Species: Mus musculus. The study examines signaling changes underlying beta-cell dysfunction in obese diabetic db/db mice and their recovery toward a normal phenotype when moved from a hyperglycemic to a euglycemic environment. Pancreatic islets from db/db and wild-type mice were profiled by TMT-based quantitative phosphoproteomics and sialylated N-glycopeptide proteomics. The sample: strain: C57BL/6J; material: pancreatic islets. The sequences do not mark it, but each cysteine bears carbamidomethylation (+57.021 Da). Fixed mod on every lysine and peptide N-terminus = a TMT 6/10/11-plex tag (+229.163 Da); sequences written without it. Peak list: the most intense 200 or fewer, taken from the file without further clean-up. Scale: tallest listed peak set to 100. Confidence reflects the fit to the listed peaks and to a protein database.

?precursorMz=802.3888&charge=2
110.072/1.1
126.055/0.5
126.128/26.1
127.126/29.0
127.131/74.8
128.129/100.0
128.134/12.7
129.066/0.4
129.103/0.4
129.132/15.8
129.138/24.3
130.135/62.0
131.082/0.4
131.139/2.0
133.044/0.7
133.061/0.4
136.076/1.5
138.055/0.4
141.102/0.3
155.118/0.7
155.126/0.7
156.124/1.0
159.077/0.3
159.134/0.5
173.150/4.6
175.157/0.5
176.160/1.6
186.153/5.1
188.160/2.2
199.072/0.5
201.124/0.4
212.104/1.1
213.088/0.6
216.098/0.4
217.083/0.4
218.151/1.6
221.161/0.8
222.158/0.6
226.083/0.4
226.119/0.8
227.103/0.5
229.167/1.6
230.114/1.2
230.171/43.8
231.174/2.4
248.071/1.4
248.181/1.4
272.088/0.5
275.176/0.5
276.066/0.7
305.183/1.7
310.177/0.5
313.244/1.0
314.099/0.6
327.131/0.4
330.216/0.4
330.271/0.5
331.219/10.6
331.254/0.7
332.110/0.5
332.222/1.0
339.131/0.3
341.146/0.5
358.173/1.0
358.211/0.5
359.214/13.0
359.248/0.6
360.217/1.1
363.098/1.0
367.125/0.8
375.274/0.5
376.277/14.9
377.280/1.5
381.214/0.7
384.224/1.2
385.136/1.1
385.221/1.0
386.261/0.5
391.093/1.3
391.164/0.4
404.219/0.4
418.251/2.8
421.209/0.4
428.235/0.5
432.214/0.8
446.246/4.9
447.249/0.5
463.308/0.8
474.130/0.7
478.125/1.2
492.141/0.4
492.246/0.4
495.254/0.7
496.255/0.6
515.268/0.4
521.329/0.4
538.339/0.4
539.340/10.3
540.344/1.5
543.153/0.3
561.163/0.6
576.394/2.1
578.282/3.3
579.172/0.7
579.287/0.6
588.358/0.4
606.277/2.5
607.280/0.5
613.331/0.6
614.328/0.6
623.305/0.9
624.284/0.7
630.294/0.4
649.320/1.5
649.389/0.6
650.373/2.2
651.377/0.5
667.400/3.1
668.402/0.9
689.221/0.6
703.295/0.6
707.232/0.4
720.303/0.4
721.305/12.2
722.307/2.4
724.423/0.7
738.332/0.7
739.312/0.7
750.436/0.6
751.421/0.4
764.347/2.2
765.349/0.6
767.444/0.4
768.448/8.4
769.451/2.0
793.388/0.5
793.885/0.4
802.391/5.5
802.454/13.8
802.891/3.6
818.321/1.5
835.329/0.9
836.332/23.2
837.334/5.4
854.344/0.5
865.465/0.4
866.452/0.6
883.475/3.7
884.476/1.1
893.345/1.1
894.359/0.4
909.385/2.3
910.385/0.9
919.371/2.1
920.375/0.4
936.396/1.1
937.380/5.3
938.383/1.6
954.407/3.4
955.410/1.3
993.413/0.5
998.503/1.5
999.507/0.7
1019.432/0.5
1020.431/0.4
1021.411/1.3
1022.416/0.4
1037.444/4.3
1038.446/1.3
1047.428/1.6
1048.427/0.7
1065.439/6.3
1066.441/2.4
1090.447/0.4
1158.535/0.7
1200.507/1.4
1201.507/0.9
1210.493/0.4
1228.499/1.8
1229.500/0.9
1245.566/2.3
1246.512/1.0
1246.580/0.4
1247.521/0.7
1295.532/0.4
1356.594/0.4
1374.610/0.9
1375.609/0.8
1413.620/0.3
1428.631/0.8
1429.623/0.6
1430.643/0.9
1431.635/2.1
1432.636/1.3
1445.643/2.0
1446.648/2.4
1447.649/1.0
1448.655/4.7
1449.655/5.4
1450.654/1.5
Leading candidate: ESCN[Deamidated]DTQYK
Estimated confidence: 0.99
Elemental formula: C61[13C]8H108N14[15N]2O25S
Calculated mass: 1602.7601 Da
Error: +1.8 ppm
Cleavages seen: 8 of 8
Source protein: Epithelial sodium channel subunit beta (Scnn1b, Q9WU38)
Taxon: Mus musculus
Precursor neutral mass: 1602.763 Da
Order taken from the database: none
Assigned peaks: 376.277 [y_1], 539.340 [y_2], 667.400 [y_3], 768.448 [y_4], 883.475 [y_5], 998.503 [y_6], 1158.535 [y_7], 1245.566 [y_8], 359.214 [b_1], 446.246 [b_2], 606.277 [b_3], 721.305 [b_4], 836.332 [b_5], 937.380 [b_6], 1065.439 [b_7], 1228.499 [b_8], 359.248 [y_1-NH3], 521.329 [y_2-H2O], 649.389 [y_3-H2O], 650.373 [y_3-NH3], 750.436 [y_4-H2O], 751.421 [y_4-NH3], 865.465 [y_5-H2O], 866.452 [y_5-NH3], 428.235 [b_2-H2O], 703.295 [b_4-H2O], 818.321 [b_5-H2O], 919.371 [b_6-H2O], 1047.428 [b_7-H2O], 1210.493 [b_8-H2O], 331.219 [a_1], 418.251 [a_2], 578.282 [a_3], 909.385 [a_6], 1037.444 [a_7], 1200.507 [a_8], 793.388 [precursor-H2O++], 802.391 [precursor++], 199.072 [int. DT-H2O], 212.104 [int. TQ-H2O], 217.083 [int. DT], 230.114 [int. TQ], 248.071 [int. SC], 276.066 [int. CN[Deamidated]], 314.099 [int. N[Deamidated]DT-H2O], 332.110 [int. N[Deamidated]DT], 363.098 [int. SCN[Deamidated]], 391.093 [int. CN[Deamidated]D], 478.125 [int. SCN[Deamidated]D], 492.141 [int. CN[Deamidated]DT], 133.044 [C(cam) immonium], 136.076 [Y immonium], 230.171 [cleaved tag], 126.128 [tag reporter], 127.126 [tag reporter], 127.131 [tag reporter], 128.129 [tag reporter], 128.134 [tag reporter], 129.132 [tag reporter], 129.138 [tag reporter], 130.135 [tag reporter], 131.139 [tag reporter], 231.174 [cleaved tag iso1], 332.222 [a_1 iso1], 360.217 [b_1 iso1], 377.280 [y_1 iso1], 447.249 [b_2 iso1], 540.344 [y_2 iso1], 579.287 [a_3 iso1], 607.280 [b_3 iso1], 651.377 [y_3-NH3 iso1], 668.402 [y_3 iso1], 722.307 [b_4 iso1], 769.451 [y_4 iso1], 793.885 [precursor-H2O++ iso1], 802.891 [precursor++ iso1], 837.334 [b_5 iso1], 884.476 [y_5 iso1], 910.385 [a_6 iso1], 920.375 [b_6-H2O iso1], 938.383 [b_6 iso1], 999.507 [y_6 iso1], 1038.446 [a_7 iso1], 1048.427 [b_7-H2O iso1], 1066.441 [b_7 iso1], 1201.507 [a_8 iso1], 1229.500 [b_8 iso1], 1246.580 [y_8 iso1]